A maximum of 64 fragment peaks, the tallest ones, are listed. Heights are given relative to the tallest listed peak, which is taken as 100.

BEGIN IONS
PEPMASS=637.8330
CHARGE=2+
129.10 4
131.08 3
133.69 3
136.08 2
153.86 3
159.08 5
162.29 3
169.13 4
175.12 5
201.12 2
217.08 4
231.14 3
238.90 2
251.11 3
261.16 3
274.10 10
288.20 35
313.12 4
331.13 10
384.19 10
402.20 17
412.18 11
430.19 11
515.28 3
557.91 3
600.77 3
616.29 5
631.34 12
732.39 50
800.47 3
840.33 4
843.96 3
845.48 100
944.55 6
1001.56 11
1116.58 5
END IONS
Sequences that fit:
- TGDGVITVEDIR, 0.99
Formula: C53H91N15O21 | Matched intensity: 82% | Backbone bonds with an ion: 8 of 11 | From protein: Calcyphosin-like protein isoform X1 (LOC113502330, A0A7E5WG38) | Protein positions: 177-188 | Taxon: Trichoplusia ni
Assignments:
| m/z | ion |
|---|---|
| 845.48 | y7 |
| 732.39 | y6 |
| 288.20 | y2 |
| 402.20 | a5 |
| 631.34 | y5 |
| 412.18 | b5-H2O |
| 430.19 | b5 |
| 1001.56 | y9 |
| 331.13 | b4 |
| 274.10 | b3 |
| 944.55 | y8 |
| 1116.58 | y10 |
| 159.08 | b2 |
| 175.12 | y1 |
| 313.12 | b4-H2O |
| 131.08 | a2 |
| 201.12 | internal-TV |

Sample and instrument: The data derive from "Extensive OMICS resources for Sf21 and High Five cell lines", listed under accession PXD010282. Species listed for the study: Spodoptera frugiperda and Trichoplusia ni. Recorded for this sample: strain: High Five; material: cells; extract: tryptic peptides, high pH reversed-phase prefractionated; method: MaxQuant Andromeda peak list, HCD FTMS. Enzyme used for proteolysis: trypsin. Multiply charged fragments may be listed at their singly charged m/z, since the data were charge-deconvoluted.